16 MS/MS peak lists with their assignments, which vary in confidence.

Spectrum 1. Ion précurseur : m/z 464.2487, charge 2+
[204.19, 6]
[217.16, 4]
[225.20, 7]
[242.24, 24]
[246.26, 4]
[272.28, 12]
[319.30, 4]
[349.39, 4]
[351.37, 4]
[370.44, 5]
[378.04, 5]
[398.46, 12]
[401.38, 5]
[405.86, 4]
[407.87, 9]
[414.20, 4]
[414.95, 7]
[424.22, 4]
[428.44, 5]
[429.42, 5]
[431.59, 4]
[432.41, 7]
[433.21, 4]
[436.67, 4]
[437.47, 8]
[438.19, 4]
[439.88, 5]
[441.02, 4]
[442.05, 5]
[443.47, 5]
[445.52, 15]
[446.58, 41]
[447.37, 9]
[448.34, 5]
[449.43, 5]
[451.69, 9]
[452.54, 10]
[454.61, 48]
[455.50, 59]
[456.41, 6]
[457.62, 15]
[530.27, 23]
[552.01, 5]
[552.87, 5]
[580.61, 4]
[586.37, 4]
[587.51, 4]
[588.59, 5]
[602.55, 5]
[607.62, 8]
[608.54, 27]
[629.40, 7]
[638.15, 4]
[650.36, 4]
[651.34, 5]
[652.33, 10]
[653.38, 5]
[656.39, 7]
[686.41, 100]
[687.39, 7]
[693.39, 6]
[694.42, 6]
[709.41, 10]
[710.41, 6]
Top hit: LQGVEEPR (confidence 0.99)
Modified residues: none
Formula: C39H66N12O14
Calculated monoisotopic mass: 926.4821 Da
Measured neutral mass: 926.483 Da
Order not fixed by the main ion series: P7-R8
Peak annotations: {"b2-NH3": 225.20, "b2": 242.24, "y2": 272.28, "y7^2": 407.87, "precursor-H2O^2": 455.50, "y4": 530.27, "y5": 629.40, "b6": 656.39, "y6": 686.41, "y6 isotope": 687.39}

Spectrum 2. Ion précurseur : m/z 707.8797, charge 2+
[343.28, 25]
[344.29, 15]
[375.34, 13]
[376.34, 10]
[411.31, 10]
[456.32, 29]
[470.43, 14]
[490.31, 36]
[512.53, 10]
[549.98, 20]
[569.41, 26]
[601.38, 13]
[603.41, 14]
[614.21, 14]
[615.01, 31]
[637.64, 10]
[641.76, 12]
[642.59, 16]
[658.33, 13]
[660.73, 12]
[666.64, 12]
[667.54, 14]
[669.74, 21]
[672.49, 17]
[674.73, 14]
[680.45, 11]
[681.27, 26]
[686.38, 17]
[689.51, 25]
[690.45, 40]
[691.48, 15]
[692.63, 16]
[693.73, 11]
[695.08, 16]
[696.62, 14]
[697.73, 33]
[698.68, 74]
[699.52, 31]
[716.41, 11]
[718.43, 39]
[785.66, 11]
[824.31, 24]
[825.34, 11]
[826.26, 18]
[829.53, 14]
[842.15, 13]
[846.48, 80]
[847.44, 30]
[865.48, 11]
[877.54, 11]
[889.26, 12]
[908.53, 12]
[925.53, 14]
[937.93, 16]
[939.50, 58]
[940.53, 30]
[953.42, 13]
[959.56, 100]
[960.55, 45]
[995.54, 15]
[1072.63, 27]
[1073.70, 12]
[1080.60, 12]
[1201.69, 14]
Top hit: VNEIIQDLDLSR (confidence 0.99)
Modified residues: none
Formula: C60H103N17O22
Calculated monoisotopic mass: 1413.7464 Da
Measured neutral mass: 1413.745 Da
Order not fixed by the main ion series: V1-N2, L10-R12
Peak annotations: {"b3": 343.28, "y3": 375.34, "b4": 456.32, "y4": 490.31, "b5": 569.41, "y10^2": 601.38, "y5": 603.41, "b6-NH3": 680.45, "precursor-H2O^2": 698.68, "y6": 718.43, "y7": 846.48, "y7 isotope": 847.44, "b8-NH3": 908.53, "b8": 925.53, "y8": 959.56, "y8 isotope": 960.55, "y9": 1072.63, "y9 isotope": 1073.70, "y10": 1201.69}

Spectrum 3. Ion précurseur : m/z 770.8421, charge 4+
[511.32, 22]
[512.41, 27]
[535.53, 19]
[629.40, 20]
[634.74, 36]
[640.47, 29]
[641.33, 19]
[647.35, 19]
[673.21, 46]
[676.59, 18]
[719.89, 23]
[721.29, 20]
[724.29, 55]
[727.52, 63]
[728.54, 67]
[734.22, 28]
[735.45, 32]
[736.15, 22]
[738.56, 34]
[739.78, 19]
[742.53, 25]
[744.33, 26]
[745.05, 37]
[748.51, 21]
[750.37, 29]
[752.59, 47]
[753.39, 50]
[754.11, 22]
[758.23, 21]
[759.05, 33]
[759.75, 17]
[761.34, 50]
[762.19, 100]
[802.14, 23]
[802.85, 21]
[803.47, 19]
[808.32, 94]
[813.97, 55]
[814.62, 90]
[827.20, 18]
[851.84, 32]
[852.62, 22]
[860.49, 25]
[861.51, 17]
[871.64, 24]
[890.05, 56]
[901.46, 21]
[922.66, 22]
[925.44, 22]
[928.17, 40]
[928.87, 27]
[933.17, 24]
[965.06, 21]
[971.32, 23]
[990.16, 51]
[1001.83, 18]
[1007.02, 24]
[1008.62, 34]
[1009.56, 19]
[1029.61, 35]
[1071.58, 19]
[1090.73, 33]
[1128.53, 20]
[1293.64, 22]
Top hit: LGQDNLEMYDANIHDVNDYGYDVHNR (confidence 0.99)
Modified residues: none
Formula: C131H190N38O47S
Calculated monoisotopic mass: 3079.3366 Da
Measured neutral mass: 3079.339 Da
Order not fixed by the main ion series: L1-Q3, L6-M8, A11-I13, V16-D18, D22-R26
Peak annotations: {"y8^2": 512.41, "y13^3": 535.53, "y16^3": 634.74, "y5": 640.47, "y17^3": 673.21, "y11^2": 676.59, "y18^3": 727.52, "y6": 803.47, "b14^2": 808.32, "y21^3": 851.84, "y7": 860.49, "y7 isotope": 861.51, "y22^3": 890.05, "b8": 901.46, "y23^3": 928.17, "b18^2": 1029.61, "y18^2": 1090.73}

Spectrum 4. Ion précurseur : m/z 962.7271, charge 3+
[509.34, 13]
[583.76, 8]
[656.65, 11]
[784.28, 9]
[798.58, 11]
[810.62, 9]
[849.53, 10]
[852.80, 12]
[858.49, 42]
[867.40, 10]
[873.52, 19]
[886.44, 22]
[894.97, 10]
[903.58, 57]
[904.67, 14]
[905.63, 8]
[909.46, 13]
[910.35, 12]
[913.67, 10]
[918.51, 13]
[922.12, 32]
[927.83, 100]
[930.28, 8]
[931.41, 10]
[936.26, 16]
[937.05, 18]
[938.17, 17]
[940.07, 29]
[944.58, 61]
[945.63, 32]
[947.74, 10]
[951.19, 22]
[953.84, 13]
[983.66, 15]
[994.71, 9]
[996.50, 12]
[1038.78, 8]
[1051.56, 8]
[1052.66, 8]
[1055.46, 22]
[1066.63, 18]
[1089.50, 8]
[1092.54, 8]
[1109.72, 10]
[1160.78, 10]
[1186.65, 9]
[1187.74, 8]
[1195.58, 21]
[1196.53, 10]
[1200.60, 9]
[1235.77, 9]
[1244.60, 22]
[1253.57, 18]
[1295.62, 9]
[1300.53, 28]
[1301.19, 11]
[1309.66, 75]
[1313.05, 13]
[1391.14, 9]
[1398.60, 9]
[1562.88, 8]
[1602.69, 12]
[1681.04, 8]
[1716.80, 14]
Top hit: FPGQQSGSNPPSQGQGGNFDDGDDDLYS (confidence 0.60)
Measured neutral mass: 2885.159 Da
Peak annotations: {"y7": 784.28, "b9-NH3 or y17-H2O^2": 886.44, "b9": 903.58, "b9 isotope": 904.67, "b19-H2O^2": 927.83, "b19^2": 937.05, "b20^2": 994.71, "b24-H2O^2": 1186.65, "b24^2": 1195.58, "b13-NH3": 1295.62, "b26-H2O^2": 1300.53, "b26^2": 1309.66, "b27^2": 1391.14}

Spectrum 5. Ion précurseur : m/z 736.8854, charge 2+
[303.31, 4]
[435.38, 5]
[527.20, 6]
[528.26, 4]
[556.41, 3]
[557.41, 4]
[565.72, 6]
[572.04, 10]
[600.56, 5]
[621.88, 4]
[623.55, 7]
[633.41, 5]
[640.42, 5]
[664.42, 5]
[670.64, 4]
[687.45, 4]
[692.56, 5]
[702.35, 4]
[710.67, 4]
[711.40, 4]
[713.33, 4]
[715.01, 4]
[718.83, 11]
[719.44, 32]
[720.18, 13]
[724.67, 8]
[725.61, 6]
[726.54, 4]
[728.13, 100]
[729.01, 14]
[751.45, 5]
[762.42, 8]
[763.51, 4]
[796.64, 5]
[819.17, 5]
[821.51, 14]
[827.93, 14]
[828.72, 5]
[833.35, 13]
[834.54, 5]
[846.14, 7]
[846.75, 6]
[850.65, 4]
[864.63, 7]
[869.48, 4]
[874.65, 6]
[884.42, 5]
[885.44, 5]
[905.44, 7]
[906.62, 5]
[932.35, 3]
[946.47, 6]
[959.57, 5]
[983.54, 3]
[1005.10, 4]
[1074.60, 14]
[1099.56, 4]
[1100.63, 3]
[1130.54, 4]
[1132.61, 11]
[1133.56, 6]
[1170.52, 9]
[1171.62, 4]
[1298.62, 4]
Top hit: NIIWIAEC(+57.02)VAQR (confidence 0.99)
Modified residues: carbamidomethylation on C8
Formula: C65H105N19O18S
Calculated monoisotopic mass: 1471.7606 Da
Measured neutral mass: 1471.756 Da
Order not fixed by the main ion series: N1-I3, C8-V9
Peak annotations: {"y2": 303.31, "b4": 527.20, "y5": 633.41, "b5": 640.42, "b6": 711.40, "precursor-H2O^2": 728.13, "y6": 762.42, "y6 isotope": 763.51, "y7": 833.35, "y7 isotope": 834.54, "y8": 946.47, "b8-NH3": 983.54, "b9": 1099.56, "b9 isotope": 1100.63, "y9": 1132.61, "y9 isotope": 1133.56, "b10": 1170.52, "b10 isotope": 1171.62, "b11": 1298.62}

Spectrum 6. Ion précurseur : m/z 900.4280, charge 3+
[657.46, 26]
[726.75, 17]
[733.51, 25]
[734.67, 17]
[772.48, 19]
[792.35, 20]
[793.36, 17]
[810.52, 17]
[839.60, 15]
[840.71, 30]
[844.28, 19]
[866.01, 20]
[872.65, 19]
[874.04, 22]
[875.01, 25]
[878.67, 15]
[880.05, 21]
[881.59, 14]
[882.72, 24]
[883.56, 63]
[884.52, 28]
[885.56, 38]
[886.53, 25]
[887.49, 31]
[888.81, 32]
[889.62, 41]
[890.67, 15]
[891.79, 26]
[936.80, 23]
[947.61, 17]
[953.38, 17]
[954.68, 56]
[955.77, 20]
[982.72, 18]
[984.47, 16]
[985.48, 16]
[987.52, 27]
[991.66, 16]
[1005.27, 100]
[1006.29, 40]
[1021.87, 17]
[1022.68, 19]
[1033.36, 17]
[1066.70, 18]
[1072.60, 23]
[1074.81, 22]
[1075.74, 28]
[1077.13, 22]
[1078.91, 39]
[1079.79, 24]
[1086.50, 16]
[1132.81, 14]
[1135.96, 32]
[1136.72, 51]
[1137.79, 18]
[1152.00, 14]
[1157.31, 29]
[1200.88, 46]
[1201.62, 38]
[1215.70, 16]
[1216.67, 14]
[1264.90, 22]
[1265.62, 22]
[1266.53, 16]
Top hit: GLEEDFTIDSQEISHILDGNVPDR (confidence 0.90)
Modified residues: none
Formula: C115H179N31O44
Calculated monoisotopic mass: 2698.2722 Da
Measured neutral mass: 2698.262 Da
Order not fixed by the main ion series: G1-E3, E4-D5, I8-D9, S10-I16, G19-V21, P22-R24
Peak annotations: {"y6": 657.46, "y7": 772.48, "b7": 792.35, "y15^2": 840.71, "y8": 885.56, "y8 isotope": 886.53, "b8-H2O": 887.49, "y17^2": 954.68, "y18^2": 1005.27, "y19^2": 1078.91, "y20^2 or y10": 1135.96, "b21^2": 1157.31, "y21^2": 1200.88}

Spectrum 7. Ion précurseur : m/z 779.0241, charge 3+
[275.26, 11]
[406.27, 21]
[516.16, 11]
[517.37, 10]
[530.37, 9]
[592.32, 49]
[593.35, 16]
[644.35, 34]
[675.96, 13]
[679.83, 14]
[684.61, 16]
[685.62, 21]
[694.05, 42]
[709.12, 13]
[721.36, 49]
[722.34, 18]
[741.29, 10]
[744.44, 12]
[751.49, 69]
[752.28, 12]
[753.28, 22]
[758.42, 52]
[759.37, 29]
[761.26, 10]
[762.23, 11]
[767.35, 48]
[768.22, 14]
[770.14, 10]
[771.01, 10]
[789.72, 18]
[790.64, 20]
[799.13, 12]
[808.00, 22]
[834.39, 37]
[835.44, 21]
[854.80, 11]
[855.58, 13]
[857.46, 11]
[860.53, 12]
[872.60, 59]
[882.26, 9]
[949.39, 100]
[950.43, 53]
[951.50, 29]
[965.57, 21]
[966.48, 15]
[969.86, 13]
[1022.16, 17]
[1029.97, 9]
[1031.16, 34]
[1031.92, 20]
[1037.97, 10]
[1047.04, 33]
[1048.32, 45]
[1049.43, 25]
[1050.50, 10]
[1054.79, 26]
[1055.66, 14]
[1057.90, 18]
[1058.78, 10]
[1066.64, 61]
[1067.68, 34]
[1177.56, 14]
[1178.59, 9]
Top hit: NKPASEMPSTDEVDLEWMAGK (confidence 0.99)
Modified residues: none
Formula: C99H155N25O36S2
Calculated monoisotopic mass: 2334.0508 Da
Measured neutral mass: 2334.050 Da
Order not fixed by the main ion series: N1-K2, P3-E6, P8-D11, G20-K21
Peak annotations: {"y3": 275.26, "y4": 406.27, "y5": 592.32, "y5 isotope": 593.35, "b12^2": 644.35, "b13^2": 694.05, "y6": 721.36, "y6 isotope": 722.34, "b14^2": 751.49, "b7": 758.42, "b7 isotope": 759.37, "y14^2": 789.72, "b15^2": 808.00, "y7": 834.39, "y7 isotope": 835.44, "y15^2": 854.80, "b16^2": 872.60, "y8": 949.39, "y8 isotope": 950.43, "b17^2": 965.57, "b18-H2O^2": 1022.16, "b18^2": 1031.16, "y19^2": 1047.04, "b19^2": 1066.64, "y10": 1177.56, "y10 isotope": 1178.59}

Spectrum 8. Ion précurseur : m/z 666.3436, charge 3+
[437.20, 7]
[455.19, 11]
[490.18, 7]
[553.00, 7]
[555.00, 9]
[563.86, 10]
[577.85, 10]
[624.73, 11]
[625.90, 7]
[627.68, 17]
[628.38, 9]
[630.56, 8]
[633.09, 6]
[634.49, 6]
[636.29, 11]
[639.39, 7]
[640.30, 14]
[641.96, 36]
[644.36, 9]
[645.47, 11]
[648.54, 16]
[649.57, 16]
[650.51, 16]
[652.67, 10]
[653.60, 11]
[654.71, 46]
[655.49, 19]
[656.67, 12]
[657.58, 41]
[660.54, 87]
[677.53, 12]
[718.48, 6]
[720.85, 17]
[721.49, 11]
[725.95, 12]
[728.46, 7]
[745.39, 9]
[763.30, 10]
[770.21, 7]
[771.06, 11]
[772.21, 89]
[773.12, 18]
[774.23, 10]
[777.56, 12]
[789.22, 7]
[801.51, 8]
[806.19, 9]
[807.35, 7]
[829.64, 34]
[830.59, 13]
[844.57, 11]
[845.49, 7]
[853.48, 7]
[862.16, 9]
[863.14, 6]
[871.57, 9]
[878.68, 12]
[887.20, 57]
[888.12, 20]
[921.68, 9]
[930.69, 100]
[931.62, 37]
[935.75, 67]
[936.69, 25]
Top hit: HSDDGFPVRDSIVNAIVR (confidence 0.90)
Modified residues: none
Formula: C86H137N27O28
Calculated monoisotopic mass: 1996.0126 Da
Measured neutral mass: 1996.009 Da
Order not fixed by the main ion series: G5-D10, S11-A15, I16-R18
Peak annotations: {"b4": 455.19, "b10^2": 563.86, "precursor-H2O^3": 660.54, "y14^2": 772.21, "b15^2": 806.19, "y15^2": 829.64, "y8": 871.57, "y16^2": 887.20, "y17^2": 930.69}

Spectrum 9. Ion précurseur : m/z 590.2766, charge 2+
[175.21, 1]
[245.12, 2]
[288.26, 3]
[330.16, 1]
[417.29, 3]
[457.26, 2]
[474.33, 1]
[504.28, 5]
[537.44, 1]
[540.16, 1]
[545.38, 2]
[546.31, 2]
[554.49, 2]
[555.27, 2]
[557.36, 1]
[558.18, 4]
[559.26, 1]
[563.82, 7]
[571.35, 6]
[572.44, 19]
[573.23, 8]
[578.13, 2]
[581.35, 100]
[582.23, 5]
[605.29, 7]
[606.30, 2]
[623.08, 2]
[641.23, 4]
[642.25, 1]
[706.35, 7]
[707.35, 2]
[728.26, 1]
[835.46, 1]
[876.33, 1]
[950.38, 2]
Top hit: QTDETTSELR (confidence 0.99)
Modified residues: none
Formula: C46H78N14O22
Calculated monoisotopic mass: 1178.5415 Da
Measured neutral mass: 1178.539 Da
Order not fixed by the main ion series: Q1-T2, D3-E4, L9-R10
Peak annotations: {"y2": 288.26, "y3": 417.29, "y4": 504.28, "b5-NH3": 558.18, "b5-NH3 isotope": 559.26, "precursor-H2O^2": 581.35, "y5": 605.29, "y5 isotope": 606.30, "y6": 706.35, "y6 isotope": 707.35, "y8": 950.38}

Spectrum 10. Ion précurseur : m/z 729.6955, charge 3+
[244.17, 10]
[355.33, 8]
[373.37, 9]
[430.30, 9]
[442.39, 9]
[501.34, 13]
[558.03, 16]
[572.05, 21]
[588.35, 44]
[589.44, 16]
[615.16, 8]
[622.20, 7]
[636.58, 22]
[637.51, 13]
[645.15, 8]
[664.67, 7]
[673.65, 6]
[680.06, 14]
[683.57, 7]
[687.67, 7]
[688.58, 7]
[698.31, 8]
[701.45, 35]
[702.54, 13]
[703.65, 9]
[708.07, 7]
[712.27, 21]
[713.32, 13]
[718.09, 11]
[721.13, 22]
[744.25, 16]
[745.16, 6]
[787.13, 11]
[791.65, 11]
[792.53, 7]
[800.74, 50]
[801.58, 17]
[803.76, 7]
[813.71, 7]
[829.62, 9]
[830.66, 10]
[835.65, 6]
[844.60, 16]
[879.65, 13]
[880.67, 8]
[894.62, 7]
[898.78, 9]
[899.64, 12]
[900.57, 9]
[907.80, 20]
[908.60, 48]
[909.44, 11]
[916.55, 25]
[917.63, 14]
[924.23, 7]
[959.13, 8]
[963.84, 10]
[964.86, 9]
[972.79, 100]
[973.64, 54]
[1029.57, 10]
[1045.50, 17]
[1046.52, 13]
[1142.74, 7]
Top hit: ILRGQDEC(+57.02)GIESQISAGEPK (confidence 0.99)
Modified residues: carbamidomethylation on C8
Formula: C90H151N27O34S
Calculated monoisotopic mass: 2186.0637 Da
Measured neutral mass: 2186.065 Da
Order not fixed by the main ion series: I1-E7, C8-G9, P19-K20
Peak annotations: {"y2": 244.17, "y3": 373.37, "y4": 430.30, "y5": 501.34, "b10^2": 572.05, "y6": 588.35, "y6 isotope": 589.44, "b11^2": 636.58, "b12^2": 680.06, "y13^2": 688.58, "y7": 701.45, "y7 isotope": 702.54, "b14-H2O^2": 791.65, "b14^2": 800.74, "y8": 829.62, "b16^2": 879.65, "y9": 916.55, "y9 isotope": 917.63, "b18^2": 972.79, "b9": 1029.57, "y10": 1045.50, "y10 isotope": 1046.52, "b10": 1142.74}

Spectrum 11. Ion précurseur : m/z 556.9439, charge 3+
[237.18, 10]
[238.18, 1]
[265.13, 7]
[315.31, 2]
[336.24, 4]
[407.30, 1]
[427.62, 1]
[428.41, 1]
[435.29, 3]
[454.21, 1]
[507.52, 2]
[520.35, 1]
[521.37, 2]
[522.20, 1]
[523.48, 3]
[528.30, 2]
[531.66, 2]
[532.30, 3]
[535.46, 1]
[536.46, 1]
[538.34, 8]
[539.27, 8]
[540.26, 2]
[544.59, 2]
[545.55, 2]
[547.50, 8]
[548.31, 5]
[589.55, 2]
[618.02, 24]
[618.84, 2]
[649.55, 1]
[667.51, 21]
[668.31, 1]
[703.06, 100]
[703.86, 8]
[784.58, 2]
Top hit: TYAVGSQGGGGVDTSGKK (confidence 0.90)
Modified residues: none
Formula: C69H113N21O27
Calculated monoisotopic mass: 1667.8115 Da
Measured neutral mass: 1667.810 Da
Order not fixed by the main ion series: G5-K18
Peak annotations: {"a2": 237.18, "b2": 265.13, "y3-NH3": 315.31, "b3": 336.24, "b4": 435.29, "y17^3": 523.48, "y14^2": 618.02, "y15^2": 667.51, "y16^2": 703.06}

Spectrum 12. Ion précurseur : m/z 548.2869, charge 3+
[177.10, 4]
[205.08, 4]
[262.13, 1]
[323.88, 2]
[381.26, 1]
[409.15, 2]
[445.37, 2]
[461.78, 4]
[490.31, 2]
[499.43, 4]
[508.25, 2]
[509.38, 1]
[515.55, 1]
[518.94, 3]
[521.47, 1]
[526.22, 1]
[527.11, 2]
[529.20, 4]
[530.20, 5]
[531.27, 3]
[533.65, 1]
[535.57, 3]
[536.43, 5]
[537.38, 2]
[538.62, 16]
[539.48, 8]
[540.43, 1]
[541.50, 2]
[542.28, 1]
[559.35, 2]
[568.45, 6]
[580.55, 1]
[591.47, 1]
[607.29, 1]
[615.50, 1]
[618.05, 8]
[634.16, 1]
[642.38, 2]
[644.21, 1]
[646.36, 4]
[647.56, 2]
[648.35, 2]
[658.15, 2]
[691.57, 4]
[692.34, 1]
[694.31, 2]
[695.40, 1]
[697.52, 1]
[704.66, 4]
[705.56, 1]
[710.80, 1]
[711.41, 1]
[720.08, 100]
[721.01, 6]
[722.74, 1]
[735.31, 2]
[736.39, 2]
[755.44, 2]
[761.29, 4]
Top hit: GFGFVVFKDPSTVDK (confidence 0.99)
Modified residues: none
Formula: C78H115N17O22
Calculated monoisotopic mass: 1641.8403 Da
Measured neutral mass: 1641.839 Da
Order not fixed by the main ion series: G1-F2, G3-F4, F7-K8, P10-K15
Peak annotations: {"a2": 177.10, "b2": 205.08, "b9^2": 499.43, "b5": 508.25, "y9^2": 518.94, "b10-H2O^2": 538.62, "y10^2": 568.45, "y11^2": 618.05, "y6": 646.36, "y13^2": 720.08, "y7": 761.29}

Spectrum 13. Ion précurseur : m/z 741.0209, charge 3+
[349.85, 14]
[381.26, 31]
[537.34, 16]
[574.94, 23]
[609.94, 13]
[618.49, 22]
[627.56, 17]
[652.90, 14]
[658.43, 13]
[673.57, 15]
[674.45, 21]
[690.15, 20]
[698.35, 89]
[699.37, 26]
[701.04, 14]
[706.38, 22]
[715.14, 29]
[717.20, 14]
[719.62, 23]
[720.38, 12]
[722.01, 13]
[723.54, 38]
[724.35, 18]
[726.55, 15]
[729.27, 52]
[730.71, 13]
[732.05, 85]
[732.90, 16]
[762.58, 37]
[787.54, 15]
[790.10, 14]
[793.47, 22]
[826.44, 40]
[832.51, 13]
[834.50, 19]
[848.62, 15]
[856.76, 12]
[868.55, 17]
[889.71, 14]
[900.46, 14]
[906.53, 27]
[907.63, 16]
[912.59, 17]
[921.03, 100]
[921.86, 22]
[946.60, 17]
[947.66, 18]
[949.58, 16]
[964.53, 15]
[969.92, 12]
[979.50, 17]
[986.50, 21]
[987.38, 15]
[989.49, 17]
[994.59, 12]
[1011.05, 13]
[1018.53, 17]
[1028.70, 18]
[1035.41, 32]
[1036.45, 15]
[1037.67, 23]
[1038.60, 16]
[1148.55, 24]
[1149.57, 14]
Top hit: YTALNTEIELSC(+57.02)QPGYSFK (confidence 0.90)
Modified residues: carbamidomethylation on C12
Formula: C99H149N23O33S
Calculated monoisotopic mass: 2220.0409 Da
Measured neutral mass: 2220.041 Da
Order not fixed by the main ion series: Y1-E7, P14-Y16, F18-K19
Peak annotations: {"y6^2": 349.85, "y3": 381.26, "y9^2": 537.34, "b10^2": 574.94, "b11^2": 618.49, "y11^2": 658.43, "y6": 698.35, "y6 isotope": 699.37, "y12^2": 715.14, "b13^2": 762.58, "b7": 793.47, "y7": 826.44, "b8": 906.53, "b8 isotope": 907.63, "b16^2": 921.03, "b17^2": 964.53, "y8": 986.50, "y8 isotope": 987.38, "b9": 1035.41, "b9 isotope": 1036.45, "b10": 1148.55, "b10 isotope": 1149.57}

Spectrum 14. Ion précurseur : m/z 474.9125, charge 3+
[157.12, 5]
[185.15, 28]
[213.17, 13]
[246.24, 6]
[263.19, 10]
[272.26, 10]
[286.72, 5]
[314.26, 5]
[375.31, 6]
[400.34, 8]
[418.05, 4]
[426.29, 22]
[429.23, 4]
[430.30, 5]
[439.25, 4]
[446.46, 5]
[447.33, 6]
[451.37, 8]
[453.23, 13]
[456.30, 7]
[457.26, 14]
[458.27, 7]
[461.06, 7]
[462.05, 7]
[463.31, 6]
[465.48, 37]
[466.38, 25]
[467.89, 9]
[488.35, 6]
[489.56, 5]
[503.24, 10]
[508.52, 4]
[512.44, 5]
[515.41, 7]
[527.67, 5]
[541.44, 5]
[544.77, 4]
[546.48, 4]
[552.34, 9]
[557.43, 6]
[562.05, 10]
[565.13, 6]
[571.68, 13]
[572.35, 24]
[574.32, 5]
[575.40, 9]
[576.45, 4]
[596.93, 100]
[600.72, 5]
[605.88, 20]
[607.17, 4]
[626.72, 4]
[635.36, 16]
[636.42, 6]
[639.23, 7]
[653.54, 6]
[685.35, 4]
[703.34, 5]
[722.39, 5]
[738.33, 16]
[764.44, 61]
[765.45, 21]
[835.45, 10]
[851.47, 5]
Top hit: VLYAC(+57.02)MLTAQPR (confidence 0.99)
Modified residues: carbamidomethylation on C5
Formula: C62H103N17O17S2
Calculated monoisotopic mass: 1421.7159 Da
Measured neutral mass: 1421.716 Da
Order not fixed by the main ion series: V1-L2, Y3-A4, C5-M6, T8-A9, P11-R12
Peak annotations: {"y1-H2O": 157.12, "a2": 185.15, "b2": 213.17, "y2": 272.26, "y5^2": 286.72, "y3": 400.34, "b7^2": 426.29, "b4": 447.33, "y4-H2O": 453.23, "b8-H2O^2": 467.89, "b9-H2O^2": 503.24, "y5": 572.35, "y10-H2O^2": 596.93, "y10^2": 605.88, "y6": 685.35, "b6": 738.33, "b7": 851.47}

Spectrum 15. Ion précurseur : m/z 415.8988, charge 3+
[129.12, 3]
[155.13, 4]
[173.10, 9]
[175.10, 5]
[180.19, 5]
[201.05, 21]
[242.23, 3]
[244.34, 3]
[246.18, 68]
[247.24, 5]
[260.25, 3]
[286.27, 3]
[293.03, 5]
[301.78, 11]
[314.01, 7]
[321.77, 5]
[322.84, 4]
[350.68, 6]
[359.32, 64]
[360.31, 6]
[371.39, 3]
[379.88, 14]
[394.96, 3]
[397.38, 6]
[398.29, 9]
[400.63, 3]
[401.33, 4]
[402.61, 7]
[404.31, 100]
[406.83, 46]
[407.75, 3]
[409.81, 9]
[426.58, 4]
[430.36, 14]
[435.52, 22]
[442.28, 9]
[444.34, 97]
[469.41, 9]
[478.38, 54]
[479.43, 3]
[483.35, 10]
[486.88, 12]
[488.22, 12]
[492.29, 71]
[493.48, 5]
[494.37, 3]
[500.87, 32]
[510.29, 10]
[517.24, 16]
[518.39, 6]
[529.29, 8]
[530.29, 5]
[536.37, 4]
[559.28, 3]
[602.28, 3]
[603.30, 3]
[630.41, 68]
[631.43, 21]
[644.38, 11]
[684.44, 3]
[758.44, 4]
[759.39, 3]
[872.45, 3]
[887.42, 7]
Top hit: KLSLSDNEIAR (confidence 0.99)
Modified residues: none
Formula: C52H92N16O19
Calculated monoisotopic mass: 1244.6725 Da
Measured neutral mass: 1244.675 Da
Order not fixed by the main ion series: S3-L4
Peak annotations: {"y1": 175.10, "y3^2": 180.19, "b2": 242.23, "y2": 246.18, "y5^2": 301.78, "y3 or y6^2": 359.32, "b7^2": 379.88, "b8-H2O^2": 435.52, "b4": 442.28, "b8^2": 444.34, "y4": 488.22, "b9^2": 500.87, "b5": 529.29, "b10^2": 536.37, "y10^2": 559.28, "y5": 602.28, "b6": 644.38, "b7": 758.44, "b8": 887.42}

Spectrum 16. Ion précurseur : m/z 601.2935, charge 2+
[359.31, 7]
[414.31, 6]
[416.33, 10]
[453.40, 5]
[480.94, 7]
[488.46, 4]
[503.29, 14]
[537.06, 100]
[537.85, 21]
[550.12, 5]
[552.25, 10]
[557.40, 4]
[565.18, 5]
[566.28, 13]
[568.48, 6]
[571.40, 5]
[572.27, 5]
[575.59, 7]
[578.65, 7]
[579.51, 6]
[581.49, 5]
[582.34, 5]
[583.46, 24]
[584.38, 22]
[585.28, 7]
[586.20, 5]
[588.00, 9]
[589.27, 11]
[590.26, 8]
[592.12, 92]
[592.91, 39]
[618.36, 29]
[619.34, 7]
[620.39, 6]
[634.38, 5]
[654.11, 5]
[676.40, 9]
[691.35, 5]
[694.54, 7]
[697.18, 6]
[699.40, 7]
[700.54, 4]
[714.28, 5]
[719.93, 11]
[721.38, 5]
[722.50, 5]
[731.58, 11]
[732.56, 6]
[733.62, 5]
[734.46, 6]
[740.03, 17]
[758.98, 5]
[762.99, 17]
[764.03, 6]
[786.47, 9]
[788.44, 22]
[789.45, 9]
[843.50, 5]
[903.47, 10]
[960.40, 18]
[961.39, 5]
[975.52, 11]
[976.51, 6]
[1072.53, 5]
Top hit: GALGDGLDSGPSR (confidence 0.99)
Modified residues: none
Formula: C48H80N16O20
Calculated monoisotopic mass: 1200.5735 Da
Measured neutral mass: 1200.572 Da
Order not fixed by the main ion series: G1-A2, P11-R13
Peak annotations: {"y3": 359.31, "b5": 414.31, "y4": 416.33, "y5": 503.29, "y11^2": 537.06, "b7-H2O": 566.28, "b7": 584.38, "b7 isotope": 585.28, "precursor-H2O^2": 592.12, "y6": 618.36, "y6 isotope": 619.34, "b8": 699.40, "y7": 731.58, "y7 isotope": 732.56, "b9": 786.47, "y8": 788.44, "y8 isotope": 789.45, "b10": 843.50, "y9": 903.47, "y10": 960.40, "y10 isotope": 961.39}

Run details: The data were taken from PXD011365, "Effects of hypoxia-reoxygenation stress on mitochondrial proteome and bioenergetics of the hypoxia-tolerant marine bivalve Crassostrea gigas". The material is from Magallana gigas. The proteins had been digested by trypsin. Fragment masses are of low resolution, good to about 0.5 m/z.